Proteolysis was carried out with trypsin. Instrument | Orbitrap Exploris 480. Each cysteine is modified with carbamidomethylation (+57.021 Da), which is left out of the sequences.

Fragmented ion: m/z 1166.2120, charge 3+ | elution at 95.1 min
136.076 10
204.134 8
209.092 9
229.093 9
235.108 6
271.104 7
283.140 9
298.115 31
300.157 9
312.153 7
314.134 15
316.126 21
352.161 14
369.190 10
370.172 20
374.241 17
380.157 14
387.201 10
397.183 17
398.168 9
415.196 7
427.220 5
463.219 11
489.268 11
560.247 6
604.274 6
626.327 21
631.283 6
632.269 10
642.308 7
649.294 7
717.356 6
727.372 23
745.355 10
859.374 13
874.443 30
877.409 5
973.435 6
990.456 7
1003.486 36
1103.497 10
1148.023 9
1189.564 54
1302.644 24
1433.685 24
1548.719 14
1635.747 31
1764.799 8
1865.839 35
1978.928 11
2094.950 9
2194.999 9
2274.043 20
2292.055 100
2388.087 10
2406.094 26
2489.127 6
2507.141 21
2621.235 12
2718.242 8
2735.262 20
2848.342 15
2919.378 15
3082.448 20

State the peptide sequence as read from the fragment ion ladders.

The precursor appears at m/z 1166.2120 with charge 3+; its neutral mass is 3495.614 Da.

From a start of water plus a proton (19.018), the y ions read from the C-terminal end:
y2 204.134: +185.116 = a gap (could be G + K, in either order)
y4 374.241: +170.107 = a gap (could be A + V, or G + L/I, in either order)
y5 489.268: +115.027 = D
y6 626.327: +137.059 = H
y7 727.372: +101.045 = T
y8 874.443: +147.071 = F
y9 1003.486: +129.043 = E
y10 1189.564: +186.078 = W
y12 1433.685: +244.121 = a gap (could be F + P, or L/I + M, in either order)
y13 1548.719: +115.034 = D
y14 1635.747: +87.028 = S
y15 1764.799: +129.052 = E
y16 1865.839: +101.040 = T
y17 1978.928: +113.089 = L/I
y? 2292.055: +313.127 = a stretch of undetermined residues
y? 2406.094: +114.039 = N
y? 2507.141: +101.047 = T
y? 2735.262: +228.121 = a gap (could be D + L/I, or E + V, in either order)
y? 2848.342: +113.080 = L/I
y? 2919.378: +71.036 = A
y? 3082.448: +163.070 = Y
Beyond the last y ion, up to the whole peptide (MH+): 414.17 = a stretch of undetermined residues

Take a proton (1.007) as the start and read the b series from the N-terminus:
b? 229.093: +228.086 = a gap (could be M + P, or N + N, in either order)
b? 316.126: +87.033 = S
b? 415.196: +99.070 = V
b? 649.294: +234.098 = a gap (could be A + Y, or F + S, or H + P, in either order)
b? 877.409: +228.115 = a gap (could be D + L/I, or E + V, in either order)
b? 1302.644: +425.235 = a stretch of undetermined residues
b? 2194.999: +892.355 = a stretch of undetermined residues

b 877.409 plus y 2735.262 differs from the neutral mass plus two protons by 115.04 = D
b 877.409 plus y 2507.141 differs from the neutral mass plus two protons by 113.08 = L/I
b 1302.644 plus y 2292.055 differs from the neutral mass plus two protons by 97.07 = P
b 1302.644 plus y 1978.928 differs from the neutral mass plus two protons by 216.06 = a gap (could be D + T, or E + S, in either order)
b 2194.999 plus y 1433.685 differs from the neutral mass plus two protons by 131.06 = M
b 2194.999 plus y 1189.564 differs from the neutral mass plus two protons by 113.07 = L/I

These singly charged ions give only part of the sequence: (228.086 Da)SVYALDLTNP(216.06 Da)LTESDMLWEFTHD(170.107 Da)(185.116 Da). Any L could be I.

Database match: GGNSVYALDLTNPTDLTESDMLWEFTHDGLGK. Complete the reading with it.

GGN accounts for the 228.086 gap (calc. 228.086).
TD accounts for the 216.06 gap (calc. 216.075).
GL accounts for the 170.107 gap (calc. 170.106).
GK accounts for the 185.116 gap (calc. 185.116).
Whole peptide: calculated 3495.614 Da, measured 3495.614.

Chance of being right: 99%
Fragment matches: 136.076 (immonium Y), 204.134 (y2), 229.093 (b3), 235.108 (int. YA), 298.115 (b4-H2O), 300.157 (int. ALD), 314.134 (int. PTD), 316.126 (b4), 374.241 (y4), 387.201 (a5), 397.183 (b5-H2O), 398.168 (b5-NH3), 415.196 (b5), 427.220 (int. PTDL), 463.219 (int. YALD), 489.268 (y5), 560.247 (b6-H2O), 626.327 (y6), 631.283 (b7-H2O), 632.269 (b7-NH3), 649.294 (b7), 717.356 (y12²⁺), 727.372 (y7), 745.355 (b8-NH3), 874.443 (y8), 877.409 (b9), 1003.486 (y9), 1189.564 (y10), 1302.644 (b13), 1433.685 (y12), 1548.719 (y13), 1635.747 (y14), 1764.799 (y15), 1865.839 (y16), 1978.928 (y17), 2194.999 (b21), 2274.043 (y20-H2O), 2292.055 (y20), 2388.087 (y21-H2O), 2406.094 (y21), 2489.127 (y22-H2O), 2507.141 (y22), 2718.242 (y24-NH3), 2735.262 (y24), 2848.342 (y25), 2919.378 (y26), 3082.448 (y27)